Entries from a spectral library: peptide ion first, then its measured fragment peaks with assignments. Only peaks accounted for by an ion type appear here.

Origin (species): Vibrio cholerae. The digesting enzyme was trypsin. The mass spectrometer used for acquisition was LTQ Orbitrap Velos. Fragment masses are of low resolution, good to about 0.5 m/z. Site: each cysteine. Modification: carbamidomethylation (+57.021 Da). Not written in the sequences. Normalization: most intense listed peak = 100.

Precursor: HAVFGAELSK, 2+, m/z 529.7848
181.01 <3.9> <a2> | 208.97 <27.5> <b2> | 290.03 <15.9> <b3-H2O> | 308.11 <8.9> <b3> | 347.17 <7.2> <y3> | 455.16 <4.9> <b4> | 476.12 <3.5> <y4> | 512.15 <27.9> <b5>
513.06 <10.0> <b5 13C> | 520.55 <100.0> <prec-H2O++> | 604.24 <11.3> <y6> | 712.25 <10.3> <b7> | 751.35 <36.4> <y7> | 752.30 <12.7> <y7 13C> | 850.39 <55.2> <y8> | 851.35 <26.7> <y8 13C>
921.43 <18.2> <y9> | 922.44 <10.2> <y9 13C>
Estimated probability: 0.99

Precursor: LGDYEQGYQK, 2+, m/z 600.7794
275.04 <5.9> <y2> | 286.01 <17.1> <b3> | 421.12 <19.0> <a4 or y3-NH3> | 438.10 <9.0> <y3> | 449.07 <6.0> <b4> | 495.16 <39.7> <y4> | 496.19 <9.0> <y4 13C> | 515.64 <15.6> <y8++>
544.29 <10.1> <y9++> | 560.08 <7.5> <b5-H2O> | 591.87 <100.0> <prec-H2O++> | 606.24 <7.3> <y5-NH3> | 623.22 <32.8> <y5> | 624.20 <8.7> <y5 13C> | 706.23 <13.1> <b6> | 707.19 <4.0> <b6 13C>
752.28 <46.4> <y6> | 753.25 <15.0> <y6 13C> | 763.18 <3.9> <b7> | 915.32 <24.2> <y7> | 916.33 <11.6> <y7 13C> | 926.26 <10.9> <b8> | 927.24 <4.6> <b8 13C> | 1030.33 <21.8> <y8>
1031.33 <12.6> <y8 13C> | 1036.42 <4.3> <b9-H2O> | 1054.34 <19.3> <b9> | 1055.36 <11.7> <b9 13C> | 1087.38 <19.0> <y9> | 1088.35 <8.8> <y9 13C>
Estimated probability: 0.99

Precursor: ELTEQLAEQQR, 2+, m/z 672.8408
303.04 <6.6> <y2> | 431.08 <18.0> <y3> | 560.15 <21.6> <y4> | 583.27 <12.8> <b5-H2O> | 584.29 <6.1> <b5-H2O 13C> | 601.24 <9.4> <b5> | 631.13 <31.1> <y5> | 632.09 <9.3> <y5 13C>
663.46 <100.0> <prec-H2O++> | 696.26 <12.3> <b6-H2O> | 714.26 <9.3> <b6> | 744.23 <17.0> <y6> | 745.39 <7.0> <y6 13C> | 767.25 <10.0> <b7-H2O> | 785.24 <6.5> <b7> | 872.27 <7.4> <y7>
914.29 <7.8> <b8>
Estimated probability: 0.99